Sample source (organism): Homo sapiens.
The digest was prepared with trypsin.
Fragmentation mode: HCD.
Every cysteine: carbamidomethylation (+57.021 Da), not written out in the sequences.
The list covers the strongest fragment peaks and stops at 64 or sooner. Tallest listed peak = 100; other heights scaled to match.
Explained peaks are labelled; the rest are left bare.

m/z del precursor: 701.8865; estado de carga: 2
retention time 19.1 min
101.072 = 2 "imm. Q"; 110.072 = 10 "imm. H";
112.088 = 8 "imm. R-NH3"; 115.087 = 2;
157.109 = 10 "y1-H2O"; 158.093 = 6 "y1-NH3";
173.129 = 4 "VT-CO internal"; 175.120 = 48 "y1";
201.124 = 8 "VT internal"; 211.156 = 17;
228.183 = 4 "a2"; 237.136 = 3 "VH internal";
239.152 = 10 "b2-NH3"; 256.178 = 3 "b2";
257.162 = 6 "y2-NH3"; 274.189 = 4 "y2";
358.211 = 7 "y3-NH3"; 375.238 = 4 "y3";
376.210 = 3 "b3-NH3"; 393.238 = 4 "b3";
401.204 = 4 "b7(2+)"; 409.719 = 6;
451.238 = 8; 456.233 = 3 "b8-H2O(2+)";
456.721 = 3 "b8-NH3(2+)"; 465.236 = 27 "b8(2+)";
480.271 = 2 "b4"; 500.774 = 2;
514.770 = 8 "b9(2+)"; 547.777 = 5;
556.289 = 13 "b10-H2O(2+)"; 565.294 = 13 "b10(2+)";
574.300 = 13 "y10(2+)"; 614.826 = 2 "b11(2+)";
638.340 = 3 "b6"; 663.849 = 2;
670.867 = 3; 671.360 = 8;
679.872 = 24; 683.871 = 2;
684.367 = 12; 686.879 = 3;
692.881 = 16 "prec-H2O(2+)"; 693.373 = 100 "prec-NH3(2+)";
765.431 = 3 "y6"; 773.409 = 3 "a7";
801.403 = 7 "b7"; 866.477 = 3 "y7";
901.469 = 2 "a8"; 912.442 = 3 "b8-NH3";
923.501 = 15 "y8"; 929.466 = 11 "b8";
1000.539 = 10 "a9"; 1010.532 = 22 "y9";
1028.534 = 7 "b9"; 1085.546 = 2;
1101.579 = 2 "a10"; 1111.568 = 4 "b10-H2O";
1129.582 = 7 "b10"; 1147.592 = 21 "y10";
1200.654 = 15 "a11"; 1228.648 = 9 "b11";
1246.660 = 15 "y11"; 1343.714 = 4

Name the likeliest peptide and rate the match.
RVHSGTYQVTVR (0.99)